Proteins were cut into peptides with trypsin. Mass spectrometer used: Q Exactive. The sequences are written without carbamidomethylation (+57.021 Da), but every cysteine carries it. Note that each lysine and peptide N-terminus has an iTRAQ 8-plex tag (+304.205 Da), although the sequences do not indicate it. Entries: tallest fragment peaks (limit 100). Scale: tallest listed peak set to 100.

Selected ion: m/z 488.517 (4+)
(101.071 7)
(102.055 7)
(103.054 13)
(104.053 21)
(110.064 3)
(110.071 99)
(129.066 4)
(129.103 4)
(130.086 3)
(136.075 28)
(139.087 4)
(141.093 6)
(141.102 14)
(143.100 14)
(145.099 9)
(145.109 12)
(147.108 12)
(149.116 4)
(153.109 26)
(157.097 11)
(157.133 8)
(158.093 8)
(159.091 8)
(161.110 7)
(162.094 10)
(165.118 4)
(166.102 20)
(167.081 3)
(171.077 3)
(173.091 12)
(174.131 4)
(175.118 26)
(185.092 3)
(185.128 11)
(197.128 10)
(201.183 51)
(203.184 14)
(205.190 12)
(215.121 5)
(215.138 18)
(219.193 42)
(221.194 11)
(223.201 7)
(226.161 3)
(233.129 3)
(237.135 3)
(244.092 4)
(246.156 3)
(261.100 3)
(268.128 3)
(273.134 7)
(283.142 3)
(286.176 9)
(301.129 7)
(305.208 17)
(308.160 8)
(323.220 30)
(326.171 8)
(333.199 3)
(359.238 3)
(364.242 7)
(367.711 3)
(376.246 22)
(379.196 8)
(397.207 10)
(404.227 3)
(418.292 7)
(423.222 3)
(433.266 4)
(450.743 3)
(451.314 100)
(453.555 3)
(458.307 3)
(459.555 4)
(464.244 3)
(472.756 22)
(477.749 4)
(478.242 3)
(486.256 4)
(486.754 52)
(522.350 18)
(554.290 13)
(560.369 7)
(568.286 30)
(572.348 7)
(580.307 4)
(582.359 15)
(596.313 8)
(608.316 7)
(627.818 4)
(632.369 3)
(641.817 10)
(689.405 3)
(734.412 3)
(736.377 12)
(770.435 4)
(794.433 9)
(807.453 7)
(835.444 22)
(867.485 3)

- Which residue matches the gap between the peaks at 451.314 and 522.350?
  The residue mass of alanine (A) is 71.037, which matches the gap of 71.036.

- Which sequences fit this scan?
    TSDQVHYFFAK (0.98)

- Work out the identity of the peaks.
  * 101.07 = immonium Q
* 110.07 = immonium H
* 136.08 = immonium Y
* 226.16 = y1++
* 451.31 = y1
* 477.75 = b6-H2O++
* 478.24 = b6-NH3++
* 486.75 = b6++
* 522.35 = y2
* 568.29 = b7++
* 608.32 = b3
* 641.82 = b8++
* 736.38 = b4
* 807.45 = a5
* 835.44 = b5

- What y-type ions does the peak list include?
  y1 and y2.

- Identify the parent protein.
  Antithrombin-III (serpinC1, A0A4D6D1B9), residues 131 to 141.

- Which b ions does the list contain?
  b3, b4, b5, b6, b7 and b8.